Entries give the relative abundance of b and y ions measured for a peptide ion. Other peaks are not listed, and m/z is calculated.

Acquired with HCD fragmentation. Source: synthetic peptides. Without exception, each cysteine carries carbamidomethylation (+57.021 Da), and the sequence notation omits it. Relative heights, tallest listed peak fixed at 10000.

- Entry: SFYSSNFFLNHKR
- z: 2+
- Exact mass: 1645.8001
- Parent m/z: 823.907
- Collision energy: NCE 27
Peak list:
175.119 [3433] <y1>
235.108 [5190] <b2>
554.316 [3518] <y4>
706.857 [10000] <y11 2+>
780.391 [5063] <y12 2+>
1075.580 [3018] <y8>
1162.612 [5151] <y9>
1249.644 [5391] <y10>
1472.696 [3281] <b12>

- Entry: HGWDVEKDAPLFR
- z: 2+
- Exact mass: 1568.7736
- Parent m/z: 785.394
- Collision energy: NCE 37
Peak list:
175.119 [4597] <y1>
195.088 [9487] <b2>
381.167 [1425] <b3>
496.194 [3350] <b4>
532.324 [1666] <y4>
603.361 [10000] <y5>
718.388 [1092] <y6>
846.483 [1805] <y7>
975.526 [1503] <y8>
1074.594 [1572] <y9>
1189.621 [920] <y10>
1375.700 [726] <y11>

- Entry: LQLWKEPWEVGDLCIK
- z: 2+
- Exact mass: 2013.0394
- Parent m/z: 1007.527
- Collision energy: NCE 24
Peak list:
147.113 [353] <y1>
242.150 [3472] <b2>
260.197 [758] <y2>
355.234 [3723] <b3>
420.228 [939] <y3>
533.312 [2988] <y4>
541.313 [2532] <b4>
648.339 [257] <y5>
669.408 [1266] <b5>
705.360 [2405] <y6>
737.374 [864] <y12 2+>
741.375 [284] <b12 2+>
797.917 [248] <b13 2+>
798.451 [7275] <b6>
804.428 [1433] <y7>
830.414 [2686] <y13 2+>
877.932 [587] <b14 2+>
886.956 [3679] <y14 2+>
895.504 [316] <b7>
933.471 [681] <y8>
934.474 [906] <b15 2+>
950.985 [414] <y15 2+>
1081.583 [626] <b8>
1119.550 [394] <y9>
1210.625 [801] <b9>
1216.603 [10000] <y10>
1309.694 [1072] <b10>
1345.646 [4373] <y11>
1473.741 [2776] <y12>
1481.742 [1313] <b12>
1594.826 [651] <b13>
1659.820 [1470] <y13>
1772.904 [352] <y14>

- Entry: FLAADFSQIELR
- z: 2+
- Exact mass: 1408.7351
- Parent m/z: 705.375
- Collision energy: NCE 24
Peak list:
175.119 [2068] <y1>
261.160 [10000] <b2>
288.203 [1218] <y2>
332.197 [4827] <b3>
403.234 [1693] <b4>
417.246 [2201] <y3>
518.261 [1525] <b5>
530.330 [1379] <y4>
575.299 [1189] <y10 2+>
631.841 [1110] <y11 2+>
658.388 [888] <y5>
745.420 [4575] <y6>
880.420 [1460] <b8>
892.489 [4419] <y7>
1007.516 [5645] <y8>
1078.553 [4451] <y9>
1149.590 [9683] <y10>

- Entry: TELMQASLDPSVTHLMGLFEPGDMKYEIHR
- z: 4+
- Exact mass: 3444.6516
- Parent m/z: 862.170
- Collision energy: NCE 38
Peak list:
175.119 [4097] <y1>
231.098 [10000] <b2>
312.178 [729] <y2>
326.173 [1016] <y7 3+>
344.182 [5093] <b3>
425.262 [1002] <y3>
475.222 [525] <b4>
488.755 [699] <y7 2+>
554.305 [1086] <y4>
623.306 [3943] <y10 2+>
717.368 [2993] <y5>
819.740 [522] <y21 3+>
845.463 [1267] <y6>
948.467 [427] <y25 3+>
976.503 [2229] <y7>
1037.006 [677] <y17 2+>
1072.528 [465] <y28 3+>
1091.530 [710] <y8>
1148.552 [657] <y9>
1149.561 [485] <b21 2+>
1229.106 [573] <y21 2+>
1245.604 [5449] <y10>
1374.647 [786] <y11>
1521.715 [591] <y12>
1691.821 [513] <y14>
1822.861 [465] <y15>

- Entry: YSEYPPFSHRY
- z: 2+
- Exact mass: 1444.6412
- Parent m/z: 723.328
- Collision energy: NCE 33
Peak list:
182.081 [94] <y1>
251.103 [994] <b2>
338.182 [242] <y2>
355.174 [73] <y5 2+>
380.145 [1809] <b3>
403.701 [1487] <y6 2+>
452.227 [5342] <y7 2+>
475.241 [338] <y3>
533.759 [151] <y8 2+>
543.209 [127] <b4>
562.273 [717] <y4>
641.796 [85] <y10 2+>
709.342 [686] <y5>
806.394 [4216] <y6>
903.447 [10000] <y7>
1066.510 [1105] <y8>
1195.553 [517] <y9>
1282.585 [378] <y10>

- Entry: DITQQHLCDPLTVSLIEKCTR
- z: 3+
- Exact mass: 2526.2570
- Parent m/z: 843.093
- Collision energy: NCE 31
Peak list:
175.119 [964] <y1>
229.118 [2097] <b2>
330.166 [563] <b3>
403.713 [1157] <y6 2+>
436.197 [1986] <y3>
458.225 [500] <b4>
460.255 [609] <y7 2+>
503.771 [2123] <y8 2+>
553.305 [585] <y9 2+>
556.245 [1288] <b9 2+>
564.292 [3989] <y4>
586.283 [534] <b5>
603.829 [1797] <y10 2+>
604.772 [1918] <b10 2+>
661.314 [1196] <b11 2+>
693.335 [7964] <y5>
708.898 [3176] <y12 2+>
711.838 [2047] <b12 2+>
723.342 [1605] <b6>
804.888 [530] <b14 2+>
806.419 [8667] <y6>
836.426 [1536] <b7>
846.426 [1903] <y14 2+>
902.968 [1434] <y15 2+>
919.503 [3943] <y7>
971.498 [3853] <y16 2+>
996.457 [1736] <b8>
1006.535 [10000] <y8>
1105.603 [3728] <y9>
1111.484 [6523] <b9>
1150.080 [538] <y19 2+>
1206.651 [3123] <y10>
1321.620 [1390] <b11>
1416.788 [912] <y12>
1422.668 [424] <b12>

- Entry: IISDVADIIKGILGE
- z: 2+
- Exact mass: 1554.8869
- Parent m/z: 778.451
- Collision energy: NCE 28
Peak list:
148.060 [10000] <y1>
205.082 [3870] <y2>
227.175 [7422] <b2>
429.234 [2422] <b4>
616.366 [2289] <y6>
704.924 [4346] <b14 2+>
729.451 [4255] <y7>
957.562 [5732] <y9>
1028.599 [9150] <y10>
1125.651 [3259] <b11>
1329.726 [8301] <y13>

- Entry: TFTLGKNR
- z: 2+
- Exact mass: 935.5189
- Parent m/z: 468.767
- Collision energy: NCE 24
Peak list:
175.119 [337] <y1>
249.123 [4185] <b2>
289.162 [525] <y2>
294.185 [319] <y5 2+>
344.709 [6094] <y6 2+>
350.171 [1953] <b3>
417.257 [606] <y3>
418.243 [2549] <y7 2+>
463.255 [172] <b4>
474.278 [5776] <y4>
520.277 [85] <b5>
587.362 [3750] <y5>
688.410 [10000] <y6>
762.414 [107] <b7>
835.478 [193] <y7>